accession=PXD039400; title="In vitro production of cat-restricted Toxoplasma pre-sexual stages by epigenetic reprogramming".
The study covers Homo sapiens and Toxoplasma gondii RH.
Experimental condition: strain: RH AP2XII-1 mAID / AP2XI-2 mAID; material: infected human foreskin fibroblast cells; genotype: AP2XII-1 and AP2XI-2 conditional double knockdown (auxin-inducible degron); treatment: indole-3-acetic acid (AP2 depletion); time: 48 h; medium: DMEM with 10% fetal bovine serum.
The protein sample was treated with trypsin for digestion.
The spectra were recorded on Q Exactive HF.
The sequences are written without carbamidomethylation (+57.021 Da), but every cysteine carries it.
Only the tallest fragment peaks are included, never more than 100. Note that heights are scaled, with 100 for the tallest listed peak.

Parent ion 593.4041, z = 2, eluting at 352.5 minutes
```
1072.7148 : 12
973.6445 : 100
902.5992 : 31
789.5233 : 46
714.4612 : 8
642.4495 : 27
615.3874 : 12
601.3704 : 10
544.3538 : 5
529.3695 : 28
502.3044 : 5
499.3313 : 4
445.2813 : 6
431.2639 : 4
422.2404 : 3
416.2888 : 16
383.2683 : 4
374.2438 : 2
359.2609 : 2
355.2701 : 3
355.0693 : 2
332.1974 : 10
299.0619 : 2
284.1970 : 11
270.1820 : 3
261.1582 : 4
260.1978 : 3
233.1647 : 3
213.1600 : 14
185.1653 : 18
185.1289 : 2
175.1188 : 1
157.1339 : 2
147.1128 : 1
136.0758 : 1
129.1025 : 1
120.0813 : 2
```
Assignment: LVALFILGVLK (secure, 99%)
Formula: C60H104N12O12; Calculated monoisotopic mass: 1184.7897 Da; Error: +3.4 ppm; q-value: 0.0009; Protein: Putative transport protein Sec24 (BN1205_027670, B9PS36); Position in protein: 792-802; Observed mass: 1184.794 Da; Residues the ladder does not order: none
Ions assigned:
- y9+, 973.64
- y7+, 789.52
- y8+, 902.60
- y5+, 529.37
- y6+, 642.45
- a2+, 185.17
- y4+, 416.29
- b2+, 213.16
- y10+, 1072.71
- b3+, 284.20
- internal-ALF, 332.20
- internal-ALFI, 445.28
- b5+, 544.35
- internal-LF, 261.16
- internal-ILGV, 383.27
- internal-VALF, 431.26
- internal-LF-CO, 233.16
- y2+, 260.20
- internal-LGV, 270.18
- internal-LFI, 374.24
- immonium F, 120.08
- y3+, 359.26
- internal-AL-CO, 157.13
- internal-AL, 185.13
- y1-H2O+, 129.10
- y1+, 147.11